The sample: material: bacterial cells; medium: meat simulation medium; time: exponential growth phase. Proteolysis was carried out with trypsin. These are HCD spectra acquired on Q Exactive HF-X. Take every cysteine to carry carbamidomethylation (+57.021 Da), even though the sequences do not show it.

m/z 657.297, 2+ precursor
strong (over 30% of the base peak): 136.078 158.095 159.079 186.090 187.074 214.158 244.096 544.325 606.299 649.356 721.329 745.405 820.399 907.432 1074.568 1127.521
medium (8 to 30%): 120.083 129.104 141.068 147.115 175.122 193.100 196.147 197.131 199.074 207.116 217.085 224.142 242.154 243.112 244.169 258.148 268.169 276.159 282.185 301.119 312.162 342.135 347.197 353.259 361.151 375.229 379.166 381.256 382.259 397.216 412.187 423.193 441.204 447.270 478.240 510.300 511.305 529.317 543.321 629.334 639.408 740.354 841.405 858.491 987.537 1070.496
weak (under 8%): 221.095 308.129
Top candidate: N[Deamidated]AGYSVDGAMAEK - 95%
Intensity explained: 40%
Order taken from the database: N1-A2, G8-A9
Peak identities: 129.104 is y(1)-H2O+, 136.078 is imm Y, 147.115 is y(1)+, 159.079 is a(2)+, 187.074 is b(2)+, 244.096 is b(3)+, 258.148 is y(2)-H2O+, 276.159 is y(2)+, 308.129 is int GYS, 347.197 is y(3)+, 379.166 is int AGYS, 478.240 is y(4)+, 606.299 is y(6)+, 721.329 is y(7)+, 820.399 is y(8)+, 907.432 is y(9)+, 1070.496 is y(10)+, 1127.521 is y(11)+